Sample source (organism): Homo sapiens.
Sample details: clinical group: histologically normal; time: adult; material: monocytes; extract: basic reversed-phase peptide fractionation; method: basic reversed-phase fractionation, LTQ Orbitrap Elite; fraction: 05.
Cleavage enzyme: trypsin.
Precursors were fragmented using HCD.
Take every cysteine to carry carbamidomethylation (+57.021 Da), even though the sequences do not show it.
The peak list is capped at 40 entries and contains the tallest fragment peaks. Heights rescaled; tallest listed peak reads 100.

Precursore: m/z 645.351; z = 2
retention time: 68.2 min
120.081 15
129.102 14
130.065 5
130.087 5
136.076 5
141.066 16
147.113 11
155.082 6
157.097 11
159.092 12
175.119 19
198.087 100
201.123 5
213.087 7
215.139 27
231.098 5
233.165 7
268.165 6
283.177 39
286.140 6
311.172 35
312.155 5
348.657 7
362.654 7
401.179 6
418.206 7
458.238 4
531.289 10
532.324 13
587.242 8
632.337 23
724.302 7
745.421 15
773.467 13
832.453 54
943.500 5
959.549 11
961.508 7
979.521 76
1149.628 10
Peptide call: (carb)-PGLFSLTLNER
Certainty: 90%
Elemental formula: C57H92N16O18
Theoretical neutral mass: 1288.6776 Da
Matched intensity: 73%
Backbone bonds with an ion: 9 of 10
Source protein: Acid ceramidase (ASAH1, Q13510)
Species: Homo sapiens
Neutral mass: 1288.687 Da
Residues whose order the peaks leave open: N9-E10
Annotation: 198.087 -> b2; 979.521 -> y8; 832.453 -> y7; 283.177 -> a3; 311.172 -> b3; 215.139 -> internal LT; 632.337 -> y5; 175.119 -> y1; 141.066 -> b1; 120.081 -> Imm-F; 745.421 -> y6; 1149.628 -> y10; 531.289 -> y4; 961.508 -> y8-H2O; 418.206 -> y3; 401.179 -> y3-NH3; 201.123 -> internal SL; 458.238 -> b4